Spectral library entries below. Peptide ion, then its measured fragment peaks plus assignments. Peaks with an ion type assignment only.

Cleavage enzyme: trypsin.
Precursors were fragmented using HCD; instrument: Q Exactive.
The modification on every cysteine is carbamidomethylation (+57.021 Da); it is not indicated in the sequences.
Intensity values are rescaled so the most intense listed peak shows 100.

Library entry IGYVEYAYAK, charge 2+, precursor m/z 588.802
129.102 : 52 "y1-H2O"
130.086 : 29 "y1-NH3"
136.075 : 100 "immonium Y"
143.118 : 8 "a2"
147.113 : 41 "y1"
171.113 : 10 "b2"
200.139 : 10 "y2-H2O"
201.123 : 7 "y2-NH3"
218.149 : 72 "y2"
334.176 : 8 "b3"
364.149 : 4 "internal-EYA"
381.211 : 12 "y3"
452.250 : 9 "y4"
615.312 : 8 "y5"
744.347 : 16 "y6"
843.421 : 11 "y7"
1063.501 : 13 "y9"
How sure: 99%